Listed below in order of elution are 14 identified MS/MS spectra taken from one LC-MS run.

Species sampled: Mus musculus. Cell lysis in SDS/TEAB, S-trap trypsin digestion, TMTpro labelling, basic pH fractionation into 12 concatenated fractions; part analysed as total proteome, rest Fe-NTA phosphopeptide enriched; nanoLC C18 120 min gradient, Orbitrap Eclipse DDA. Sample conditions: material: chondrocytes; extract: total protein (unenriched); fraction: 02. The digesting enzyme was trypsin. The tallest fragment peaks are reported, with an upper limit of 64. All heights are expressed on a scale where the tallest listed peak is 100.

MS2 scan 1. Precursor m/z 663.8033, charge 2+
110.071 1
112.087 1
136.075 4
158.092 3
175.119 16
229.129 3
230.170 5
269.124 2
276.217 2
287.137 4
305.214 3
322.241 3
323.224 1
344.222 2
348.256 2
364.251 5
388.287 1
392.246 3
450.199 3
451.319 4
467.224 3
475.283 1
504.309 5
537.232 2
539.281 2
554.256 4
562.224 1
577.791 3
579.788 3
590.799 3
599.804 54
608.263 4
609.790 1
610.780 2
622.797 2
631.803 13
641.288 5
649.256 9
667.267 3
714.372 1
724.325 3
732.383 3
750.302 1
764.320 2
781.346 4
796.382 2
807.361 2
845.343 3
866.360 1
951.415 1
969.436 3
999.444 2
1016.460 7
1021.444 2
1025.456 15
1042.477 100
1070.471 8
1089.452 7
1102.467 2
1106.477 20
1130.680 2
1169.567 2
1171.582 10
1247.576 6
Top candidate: [+304.2071]-SM[+15.9949]M[+15.9949]SSYER
Probability: 0.90
Lower-ranked matches: n/a
Mass error: +0.3 ppm | Protein match: Protein SON (Son, Q9QX47) | Protein positions: 1003-1010 | Residues the ladder does not order: Y6-E7
Ion assignments:
  112.09 immonium R-NH3
  136.08 immonium Y
  158.09 y1-NH3+
  175.12 y1+
  287.14 y2-NH3+
  305.21 whole tag
  364.25 a1+
  392.25 b1+
  450.20 y3-NH3+
  467.22 y3+
  475.28 b2-CH4SO+
  537.23 y4-NH3+
  539.28 b2+
  554.26 y4+
  631.80 p-CH4SO++
  641.29 y5+
  724.33 y6-CH4SO+
  796.38 b5-CH4SO+

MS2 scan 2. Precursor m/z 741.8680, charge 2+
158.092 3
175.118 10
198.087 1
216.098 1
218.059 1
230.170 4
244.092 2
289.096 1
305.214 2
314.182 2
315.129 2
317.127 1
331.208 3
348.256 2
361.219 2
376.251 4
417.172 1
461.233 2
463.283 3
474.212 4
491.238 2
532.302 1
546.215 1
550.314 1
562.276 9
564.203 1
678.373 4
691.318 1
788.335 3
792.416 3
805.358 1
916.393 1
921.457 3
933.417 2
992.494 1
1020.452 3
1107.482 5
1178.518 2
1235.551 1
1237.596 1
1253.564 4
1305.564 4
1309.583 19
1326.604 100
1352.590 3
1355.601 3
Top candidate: [+304.2071]-ASSQNEAC[+57.0215]GVR
Probability: 0.99
Lower-ranked matches: n/a
Mass error: -0.2 ppm | Protein match: KN motif and ankyrin repeat domains 1 (Kank1, E9Q238) | Protein positions: 310-320 | Residues the ladder does not order: G9-V10
Ion assignments:
  158.09 y1-NH3+
  175.12 y1+
  289.10 int. AC[+57.0215]G
  305.21 whole tag
  314.18 y3-NH3+
  315.13 int. NEA
  317.13 int. C[+57.0215]GV
  331.21 y3+
  348.26 a1+
  376.25 b1+
  417.17 int. SSQN
  463.28 b2+
  474.21 y4-NH3+
  491.24 y4+
  532.30 b3-H2O+
  550.31 b3+
  562.28 y5+
  678.37 b4+
  691.32 y6+
  788.34 y7-NH3+
  792.42 b5+
  805.36 y7+
  916.39 y8-NH3+
  921.46 b6+
  933.42 y8+
  992.49 b7+
  1020.45 y9+
  1107.48 y10+

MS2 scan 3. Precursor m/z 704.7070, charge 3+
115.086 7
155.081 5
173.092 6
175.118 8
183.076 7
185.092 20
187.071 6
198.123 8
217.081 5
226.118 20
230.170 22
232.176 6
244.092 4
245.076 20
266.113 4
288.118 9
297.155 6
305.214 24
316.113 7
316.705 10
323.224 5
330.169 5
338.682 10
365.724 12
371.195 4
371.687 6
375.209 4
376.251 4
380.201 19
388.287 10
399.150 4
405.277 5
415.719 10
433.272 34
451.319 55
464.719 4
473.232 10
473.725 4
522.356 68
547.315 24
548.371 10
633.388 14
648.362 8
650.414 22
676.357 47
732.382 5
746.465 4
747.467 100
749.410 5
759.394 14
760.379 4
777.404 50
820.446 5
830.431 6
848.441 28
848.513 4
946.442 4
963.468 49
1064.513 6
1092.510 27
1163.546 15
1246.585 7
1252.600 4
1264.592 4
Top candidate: [+304.2071]-QNETADEATTPQAK[+304.2071]
Probability: 0.99
Lower-ranked matches: n/a
Mass error: -0.0 ppm | Protein match: Nucleolar and coiled-body phosphoprotein 1 (Nolc1, E9Q5C9) | Protein positions: 591-604 | Residues the ladder does not order: none
Ion assignments:
  155.08 int. TA-H2O
  173.09 int. TA
  187.07 int. AD
  198.12 int. PQ-CO
  217.08 int. DE-CO
  226.12 int. PQ
  244.09 int. NE
  245.08 int. DE
  288.12 int. TAD
  297.16 int. PQA
  305.21 whole tag
  316.11 int. ADE
  365.72 y4-NH3++
  371.20 int. ATTP
  405.28 a1+
  433.27 b1+
  451.32 y1+
  522.36 y2+
  547.32 b2+
  633.39 y3-NH3+
  648.36 a3+
  650.41 y3+
  676.36 b3+
  747.47 y4+
  749.41 a4+
  759.39 b4-H2O+
  760.38 b4-NH3+
  777.40 b4+
  820.45 a5+
  830.43 b5-H2O+
  848.44 b5+
  848.51 y5+
  946.44 b6-NH3+
  963.47 b6+
  1064.51 a7+
  1092.51 b7+
  1163.55 b8+
  1246.59 b9-H2O+
  1264.59 b9+

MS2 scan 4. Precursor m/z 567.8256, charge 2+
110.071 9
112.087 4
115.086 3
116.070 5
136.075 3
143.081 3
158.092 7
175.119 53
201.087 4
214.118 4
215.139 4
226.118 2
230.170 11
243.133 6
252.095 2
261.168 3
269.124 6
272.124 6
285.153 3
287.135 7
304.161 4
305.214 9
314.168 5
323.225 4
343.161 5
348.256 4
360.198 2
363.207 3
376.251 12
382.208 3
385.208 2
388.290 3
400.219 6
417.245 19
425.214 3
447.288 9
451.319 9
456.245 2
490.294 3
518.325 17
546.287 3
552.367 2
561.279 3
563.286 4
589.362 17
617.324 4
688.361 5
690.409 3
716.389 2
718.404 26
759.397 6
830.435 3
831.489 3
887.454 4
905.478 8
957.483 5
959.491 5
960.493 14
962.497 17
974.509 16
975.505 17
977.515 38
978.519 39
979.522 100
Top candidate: [+304.2071]-AAAAELER
Probability: 0.99
Lower-ranked matches: n/a
Mass error: +0.1 ppm | Residues the ladder does not order: none
Ion assignments:
  112.09 immonium R-NH3
  158.09 y1-NH3+
  175.12 y1+
  214.12 int. AAA
  272.12 int. AAE
  287.14 y2-NH3+
  304.16 y2+
  305.21 whole tag
  314.17 int. AEL
  343.16 int. AAAE
  348.26 a1+
  376.25 b1+
  385.21 int. AAEL
  400.22 y3-NH3+
  417.25 y3+
  447.29 b2+
  518.33 b3+
  546.29 y4+
  589.36 b4+
  617.32 y5+
  688.36 y6+
  690.41 a5+
  718.40 b5+
  759.40 y7+
  831.49 b6+

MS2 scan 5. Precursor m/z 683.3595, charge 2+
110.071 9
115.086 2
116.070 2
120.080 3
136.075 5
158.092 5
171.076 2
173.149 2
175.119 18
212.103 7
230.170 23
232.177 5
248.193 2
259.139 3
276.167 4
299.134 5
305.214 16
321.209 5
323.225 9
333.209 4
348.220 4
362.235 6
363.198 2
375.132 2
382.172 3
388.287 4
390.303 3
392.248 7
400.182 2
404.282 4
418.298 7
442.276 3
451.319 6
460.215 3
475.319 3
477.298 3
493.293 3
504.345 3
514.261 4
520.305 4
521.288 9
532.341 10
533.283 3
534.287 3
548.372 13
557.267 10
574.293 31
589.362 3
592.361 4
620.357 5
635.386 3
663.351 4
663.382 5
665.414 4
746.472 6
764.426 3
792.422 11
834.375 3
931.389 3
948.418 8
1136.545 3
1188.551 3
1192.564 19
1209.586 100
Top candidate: [+304.2071]-LNMEPNSTR
Probability: 0.99
Lower-ranked matches: n/a
Mass error: +0.1 ppm | Protein match: Tumor-associated glycoprotein E4 (Pvr, Q60977) | Protein positions: 407-415 | Residues the ladder does not order: P5-N6
Ion assignments:
  158.09 y1-NH3+
  175.12 y1+
  259.14 y2-NH3+
  276.17 y2+
  299.13 int. PNS
  305.21 whole tag
  363.20 y3+
  375.13 int. NME
  390.30 a1+
  400.18 int. PNST
  418.30 b1+
  460.22 y4-NH3+
  504.35 a2+
  532.34 b2+
  557.27 y5-NH3+
  574.29 y5+
  635.39 a3+
  663.38 b3+
  764.43 a4+
  792.42 b4+
  834.38 y7+
  931.39 y8-NH3+
  948.42 y8+

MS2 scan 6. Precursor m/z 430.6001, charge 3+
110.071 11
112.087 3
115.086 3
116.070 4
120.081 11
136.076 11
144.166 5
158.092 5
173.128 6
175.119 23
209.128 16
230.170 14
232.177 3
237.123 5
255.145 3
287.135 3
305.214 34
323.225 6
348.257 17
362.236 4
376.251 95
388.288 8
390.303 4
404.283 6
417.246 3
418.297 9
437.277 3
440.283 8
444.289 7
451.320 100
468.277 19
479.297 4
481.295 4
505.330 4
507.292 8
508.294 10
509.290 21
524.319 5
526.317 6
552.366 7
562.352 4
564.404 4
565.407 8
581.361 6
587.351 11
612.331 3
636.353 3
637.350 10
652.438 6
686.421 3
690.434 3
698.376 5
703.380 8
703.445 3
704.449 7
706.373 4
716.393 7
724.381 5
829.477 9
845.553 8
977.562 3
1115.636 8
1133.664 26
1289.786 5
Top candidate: [+304.2071]-RIEGLIER
Probability: 0.90
Lower-ranked matches: n/a
Mass error: -0.2 ppm | Residues the ladder does not order: G4-L5, I6-E7
Ion assignments:
  112.09 immonium R-NH3
  158.09 y1-NH3+
  175.12 y1+
  209.13 y3++
  287.14 y2-NH3+
  305.21 whole tag
  417.25 y3+
  437.28 b5++
  587.35 y5+
  686.42 b3-NH3+
  703.45 b3+
  716.39 y6+
  829.48 y7+
  1289.79 p+

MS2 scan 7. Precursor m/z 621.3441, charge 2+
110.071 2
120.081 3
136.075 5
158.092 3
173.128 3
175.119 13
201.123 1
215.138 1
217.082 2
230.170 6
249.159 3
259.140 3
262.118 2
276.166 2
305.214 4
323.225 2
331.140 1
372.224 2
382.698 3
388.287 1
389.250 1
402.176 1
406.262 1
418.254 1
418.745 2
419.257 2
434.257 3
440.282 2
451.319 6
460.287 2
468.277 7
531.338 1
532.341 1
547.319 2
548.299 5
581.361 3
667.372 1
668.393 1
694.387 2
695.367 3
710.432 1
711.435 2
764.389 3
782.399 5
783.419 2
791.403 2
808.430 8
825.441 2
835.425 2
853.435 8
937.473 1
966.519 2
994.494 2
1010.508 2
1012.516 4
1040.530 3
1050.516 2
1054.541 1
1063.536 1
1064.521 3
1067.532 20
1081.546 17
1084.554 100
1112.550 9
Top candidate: [+304.2071]-ESFNALTR
Probability: 0.99
Lower-ranked matches: n/a
Mass error: +0.0 ppm | Protein match: FYVE, RhoGEF and PH domain-containing protein 4 (Fgd4, Q91ZT5) | Protein positions: 570-577 | Residues the ladder does not order: S2-N4
Ion assignments:
  120.08 immonium F
  158.09 y1-NH3+
  175.12 y1+
  259.14 y2-NH3+
  276.17 y2+
  305.21 whole tag
  372.22 y3-NH3+
  389.25 y3+
  406.26 a1+
  434.26 b1+
  460.29 y4+
  764.39 b4-H2O+
  782.40 b4+
  791.40 y7-NH3+
  808.43 y7+
  825.44 a5+
  835.43 b5-H2O+
  853.44 b5+
  966.52 b6+

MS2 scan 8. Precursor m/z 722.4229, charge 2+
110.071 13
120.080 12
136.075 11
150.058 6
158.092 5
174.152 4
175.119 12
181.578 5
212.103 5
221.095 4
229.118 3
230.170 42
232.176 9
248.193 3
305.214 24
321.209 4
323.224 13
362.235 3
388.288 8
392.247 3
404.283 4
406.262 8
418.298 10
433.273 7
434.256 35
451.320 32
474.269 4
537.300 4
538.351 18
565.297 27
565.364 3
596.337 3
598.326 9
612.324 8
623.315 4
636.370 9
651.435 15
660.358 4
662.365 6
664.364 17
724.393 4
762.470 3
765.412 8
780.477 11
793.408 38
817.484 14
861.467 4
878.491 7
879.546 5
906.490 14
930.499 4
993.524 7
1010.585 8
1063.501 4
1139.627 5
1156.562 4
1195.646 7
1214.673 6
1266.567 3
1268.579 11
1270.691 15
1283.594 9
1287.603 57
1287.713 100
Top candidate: [+304.2071]-EMVELSK[+304.2071]
Probability: 0.99
Lower-ranked matches: n/a
Mass error: +0.9 ppm | Protein match: Vacuolar protein-sorting-associated protein 36 (Vps36, Q91XD6) | Protein positions: 190-196 | Residues the ladder does not order: none
Ion assignments:
  305.21 whole tag
  406.26 a1+
  434.26 b1+
  451.32 y1+
  537.30 a2+
  538.35 y2+
  565.30 b2+
  636.37 a3+
  651.44 y3+
  664.36 b3+
  762.47 y4-H2O+
  765.41 a4+
  780.48 y4+
  793.41 b4+
  878.49 a5+
  879.55 y5+
  906.49 b5+
  993.52 b6+
  1010.59 y6+

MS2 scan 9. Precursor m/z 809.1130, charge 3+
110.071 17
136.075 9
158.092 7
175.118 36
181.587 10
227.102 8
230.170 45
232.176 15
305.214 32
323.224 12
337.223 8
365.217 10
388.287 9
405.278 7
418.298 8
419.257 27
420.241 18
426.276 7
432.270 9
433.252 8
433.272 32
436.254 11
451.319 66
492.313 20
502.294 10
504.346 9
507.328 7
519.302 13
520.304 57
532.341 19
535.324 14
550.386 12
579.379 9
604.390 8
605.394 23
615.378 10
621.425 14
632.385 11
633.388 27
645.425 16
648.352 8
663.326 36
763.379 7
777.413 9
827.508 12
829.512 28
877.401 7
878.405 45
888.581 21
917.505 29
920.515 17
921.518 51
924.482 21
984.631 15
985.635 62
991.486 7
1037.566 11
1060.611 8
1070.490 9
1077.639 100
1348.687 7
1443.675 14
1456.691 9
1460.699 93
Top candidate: [+304.2071]-NLLTGETEADPEMIK[+304.2071]R
Probability: 0.90
Lower-ranked matches: n/a
Mass error: -0.3 ppm | Protein match: Putative lipid scramblase CLPTM1 (Clptm1, Q8VBZ3) | Protein positions: 210-225 | Residues the ladder does not order: T4-D10, P11-E12, M13-K15
Ion assignments:
  158.09 y1-NH3+
  175.12 y1+
  305.21 whole tag
  419.26 b1+
  426.28 y4++
  504.35 a2+
  532.34 b2+
  645.43 b3+
  1060.61 y6-NH3+
  1077.64 y6+
  1348.69 b10+

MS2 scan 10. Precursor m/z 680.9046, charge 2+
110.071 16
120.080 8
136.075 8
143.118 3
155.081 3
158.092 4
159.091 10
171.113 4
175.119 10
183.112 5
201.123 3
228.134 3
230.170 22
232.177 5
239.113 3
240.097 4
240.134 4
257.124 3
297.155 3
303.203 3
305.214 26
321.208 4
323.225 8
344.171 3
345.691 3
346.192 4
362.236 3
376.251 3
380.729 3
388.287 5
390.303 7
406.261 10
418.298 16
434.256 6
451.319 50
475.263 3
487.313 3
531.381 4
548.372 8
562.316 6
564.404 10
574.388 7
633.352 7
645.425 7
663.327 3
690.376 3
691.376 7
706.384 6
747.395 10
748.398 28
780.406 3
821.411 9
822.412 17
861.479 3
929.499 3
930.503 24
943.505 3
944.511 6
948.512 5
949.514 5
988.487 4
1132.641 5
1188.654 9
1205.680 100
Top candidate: [+304.2071]-IGVAVQQWR
Probability: 0.90
Lower-ranked matches: n/a
Mass error: -0.1 ppm | Protein match: E3 ubiquitin-protein ligase listerin (Ltn1, Q6A009) | Protein positions: 1670-1678 | Residues the ladder does not order: G2-V3, V5-W8
Ion assignments:
  158.09 y1-NH3+
  159.09 immonium W
  175.12 y1+
  305.21 whole tag
  344.17 y2-NH3+
  390.30 a1+
  418.30 b1+
  574.39 b3+
  645.43 b4+
  943.51 y8+

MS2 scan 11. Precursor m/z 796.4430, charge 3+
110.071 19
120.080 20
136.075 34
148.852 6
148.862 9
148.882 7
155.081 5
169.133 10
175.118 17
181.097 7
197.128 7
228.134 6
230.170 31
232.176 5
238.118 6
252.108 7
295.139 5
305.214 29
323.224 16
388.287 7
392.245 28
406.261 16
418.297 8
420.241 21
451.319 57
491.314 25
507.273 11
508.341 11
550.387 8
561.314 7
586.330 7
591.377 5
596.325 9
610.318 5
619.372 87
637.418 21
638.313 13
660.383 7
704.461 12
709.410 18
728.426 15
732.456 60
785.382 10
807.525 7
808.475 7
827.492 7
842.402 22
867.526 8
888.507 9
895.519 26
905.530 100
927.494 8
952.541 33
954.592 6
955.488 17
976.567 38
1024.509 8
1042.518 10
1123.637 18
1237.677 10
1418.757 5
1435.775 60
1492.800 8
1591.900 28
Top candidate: [+304.2071]-SVQLYGPTNFAPVINHVAR
Probability: 0.99
Lower-ranked matches: n/a
Mass error: -0.4 ppm | Protein match: Copine-8 (Cpne8, Q9DC53) | Protein positions: 419-437 | Residues the ladder does not order: P7-T8, N15-A18
Ion assignments:
  110.07 immonium H
  120.08 immonium F
  136.08 immonium Y
  155.08 int. GP
  169.13 int. PV-CO
  175.12 y1+
  197.13 int. PV
  228.13 int. VQ
  252.11 int. NH
  305.21 whole tag
  392.25 b1+
  491.31 b2+
  561.31 int. PVINH
  591.38 a3+
  596.33 y5+
  619.37 b3+
  660.38 int. PVINHV
  704.46 a4+
  709.41 y6+
  732.46 b4+
  808.48 y7+
  867.53 a5+
  888.51 y8-NH3+
  895.52 b5+
  905.53 y8+
  952.54 b6+
  976.57 y9+
  1123.64 y10+
  1237.68 y11+
  1418.76 y13-NH3+
  1435.78 y13+
  1492.80 y14+
Probable co-eluting peptide: [+304.2071]-DSMFGISVK[+304.2071], charge 2, m/z 796.45; its peaks: y1+ 451.32, b2+ 507.27, y2+ 550.39, y3+ 637.42, b3+ 638.31, b4+ 785.38, y5+ 807.53, b5+ 842.40, y6+ 954.59, b6+ 955.49, b7+ 1042.52

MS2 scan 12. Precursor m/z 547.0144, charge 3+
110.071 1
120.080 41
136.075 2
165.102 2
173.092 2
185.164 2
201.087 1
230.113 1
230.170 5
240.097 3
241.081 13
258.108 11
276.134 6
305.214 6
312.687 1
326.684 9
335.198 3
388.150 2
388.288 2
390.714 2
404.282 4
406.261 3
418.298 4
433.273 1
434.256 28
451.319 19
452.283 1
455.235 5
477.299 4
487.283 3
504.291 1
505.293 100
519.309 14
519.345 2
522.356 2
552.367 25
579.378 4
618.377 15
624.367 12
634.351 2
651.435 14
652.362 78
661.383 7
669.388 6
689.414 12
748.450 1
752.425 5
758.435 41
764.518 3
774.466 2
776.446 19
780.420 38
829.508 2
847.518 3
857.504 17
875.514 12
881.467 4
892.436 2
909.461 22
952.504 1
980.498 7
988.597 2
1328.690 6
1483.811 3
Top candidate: [+304.2071]-VDVASVIVTK[+304.2071]
Probability: 0.99
Lower-ranked matches: n/a
Mass error: +0.0 ppm | Residues the ladder does not order: none
Ion assignments:
  305.21 whole tag
  404.28 b1+
  451.32 y1+
  519.31 b2+
  552.37 y2+
  618.38 b3+
  651.44 y3+
  689.41 b4+
  748.45 a5+
  758.44 b5-H2O+
  764.52 y4+
  776.45 b5+
  847.52 a6+
  857.50 b6-H2O+
  875.51 b6+
  988.60 b7+

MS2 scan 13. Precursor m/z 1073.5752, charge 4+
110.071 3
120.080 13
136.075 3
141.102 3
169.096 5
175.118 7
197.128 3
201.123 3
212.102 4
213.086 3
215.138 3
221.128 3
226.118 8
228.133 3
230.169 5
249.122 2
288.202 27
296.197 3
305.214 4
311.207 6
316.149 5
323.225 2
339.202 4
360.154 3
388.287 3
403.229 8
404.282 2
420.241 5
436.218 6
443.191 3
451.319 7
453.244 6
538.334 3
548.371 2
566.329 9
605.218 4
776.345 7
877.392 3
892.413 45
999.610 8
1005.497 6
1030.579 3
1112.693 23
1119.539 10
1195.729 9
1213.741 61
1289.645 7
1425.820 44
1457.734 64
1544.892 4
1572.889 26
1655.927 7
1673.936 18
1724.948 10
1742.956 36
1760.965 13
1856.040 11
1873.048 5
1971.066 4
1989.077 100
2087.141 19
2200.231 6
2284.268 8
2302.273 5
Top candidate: [+304.2071]-DK[+304.2071]FLTPDFTSLDVLTFAGSGIPAGINIPNYDDLR
Probability: 0.99
Lower-ranked matches: n/a
Mass error: +0.2 ppm | Protein match: Dipeptidyl peptidase 3 (Dpp3, Q99KK7) | Protein positions: 366-399 | Residues the ladder does not order: K2-F3, P6-D7, L11-D12, V13-T15, F16-I21, P22-A23, G24-I25, P28-D31
Ion assignments:
  120.08 immonium F
  136.08 immonium Y
  141.10 int. PA-CO
  169.10 int. PA
  175.12 y1+
  197.13 int. LT-H2O
  201.12 int. SL
  212.10 int. PN
  213.09 int. PD
  215.14 int. LT
  221.13 int. FT-CO
  226.12 int. PAG
  228.13 int. IN
  249.12 int. FT
  288.20 y2+
  305.21 whole tag
  316.15 int. SLD
  339.20 int. GIPA
  360.15 int. PDF
  403.23 y3+
  420.24 b1+
  453.24 int. PAGIN
  566.33 int. PAGINI
  605.22 int. PNYDD
  892.41 y7+
  999.61 b3+
  1005.50 y8+
  1112.69 b4+
  1119.54 y9+
  1195.73 b5-H2O+
  1213.74 b5+
  1289.65 y11+
  1425.82 b7+
  1457.73 y13+
  1544.89 a8+
  1572.89 b8+
  1655.93 b9-H2O+
  1673.94 b9+
  1742.96 b10-H2O+
  1760.97 b10+
  1856.04 b11-H2O+
  1971.07 b12-H2O+
  1989.08 b12+
  2284.27 b15-H2O+
  2302.27 b15+

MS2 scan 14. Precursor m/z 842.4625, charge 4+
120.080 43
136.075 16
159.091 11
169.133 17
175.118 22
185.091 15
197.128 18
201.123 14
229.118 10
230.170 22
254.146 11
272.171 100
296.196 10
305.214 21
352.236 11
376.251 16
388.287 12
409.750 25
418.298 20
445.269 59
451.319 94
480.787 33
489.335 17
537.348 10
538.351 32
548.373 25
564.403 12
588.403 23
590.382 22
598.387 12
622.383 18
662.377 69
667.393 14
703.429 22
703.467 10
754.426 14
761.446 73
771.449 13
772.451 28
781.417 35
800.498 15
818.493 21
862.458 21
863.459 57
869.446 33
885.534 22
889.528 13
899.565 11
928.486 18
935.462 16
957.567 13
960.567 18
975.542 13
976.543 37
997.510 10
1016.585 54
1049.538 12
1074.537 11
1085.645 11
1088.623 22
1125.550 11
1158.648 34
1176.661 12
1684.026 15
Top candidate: [+304.2071]-AGTQVPVLGPEDDLAGIFLQIFPLSPDPR
Probability: 0.90
Lower-ranked matches: n/a
Mass error: +0.4 ppm | Residues the ladder does not order: G2-Q4, P6-V7, L8-I21, P23-D27
Ion assignments:
  120.08 immonium F
  175.12 y1+
  272.17 y2+
  296.20 int. VPV
  305.21 whole tag
  376.25 b1+
  662.38 b4+
  761.45 b5+
  781.42 y7+
  928.49 y8+
  957.57 b7+